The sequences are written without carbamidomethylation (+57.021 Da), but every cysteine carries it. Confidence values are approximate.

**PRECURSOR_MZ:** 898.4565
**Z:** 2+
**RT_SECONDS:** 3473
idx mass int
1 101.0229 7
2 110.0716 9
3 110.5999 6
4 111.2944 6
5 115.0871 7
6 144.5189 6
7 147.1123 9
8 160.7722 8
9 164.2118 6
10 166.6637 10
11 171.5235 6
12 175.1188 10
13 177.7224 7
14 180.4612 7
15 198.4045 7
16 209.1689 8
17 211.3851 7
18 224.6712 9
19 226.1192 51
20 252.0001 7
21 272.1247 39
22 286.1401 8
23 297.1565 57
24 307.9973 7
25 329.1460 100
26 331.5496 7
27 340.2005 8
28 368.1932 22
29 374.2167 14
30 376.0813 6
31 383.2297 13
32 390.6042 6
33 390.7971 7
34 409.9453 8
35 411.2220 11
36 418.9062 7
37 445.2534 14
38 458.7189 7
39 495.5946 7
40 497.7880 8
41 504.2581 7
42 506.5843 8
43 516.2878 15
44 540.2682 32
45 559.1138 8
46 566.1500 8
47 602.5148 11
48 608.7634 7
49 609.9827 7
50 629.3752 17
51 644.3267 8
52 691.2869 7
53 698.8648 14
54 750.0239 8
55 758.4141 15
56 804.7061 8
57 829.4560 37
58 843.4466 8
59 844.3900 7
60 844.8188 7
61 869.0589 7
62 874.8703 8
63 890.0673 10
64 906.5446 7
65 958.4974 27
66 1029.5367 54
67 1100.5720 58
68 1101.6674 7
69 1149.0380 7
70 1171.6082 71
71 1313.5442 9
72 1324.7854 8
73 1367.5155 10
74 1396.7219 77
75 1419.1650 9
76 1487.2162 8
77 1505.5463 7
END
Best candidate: (carb)-DLGAPQAAAEAELAAAQR
Est. probability: 99%
Modified residues: carbamylation on the N-terminus
Elemental formula: C74H122N24O28
Theoretical neutral mass: 1794.8860 Da
Error: +6.9 ppm
Species: Homo sapiens
Measured neutral mass: 1794.898 Da
Ions assigned:
m/z 175.1188: y(1)
m/z 226.1192: internal PQ
m/z 272.1247: b(2)
m/z 297.1565: internal APQ
m/z 329.1460: b(3)
m/z 368.1932: internal APQA
m/z 374.2167: y(3)
m/z 445.2534: y(4)
m/z 516.2878: y(5)
m/z 629.3752: y(6)
m/z 698.8648: y(14)++
m/z 758.4141: y(7)
m/z 829.4560: y(8)
m/z 958.4974: y(9)
m/z 1029.5367: y(10)
m/z 1100.5720: y(11)
m/z 1171.6082: y(12)
m/z 1396.7219: y(14)

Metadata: Source species: Homo sapiens. Experimental condition: clinical group: histologically normal; time: adult; material: kidney; extract: basic reversed-phase peptide fractionation; method: basic reversed-phase fractionation, LTQ Orbitrap Velos; fraction: 20. Proteins were proteolysed with trypsin. Dissociation method: HCD.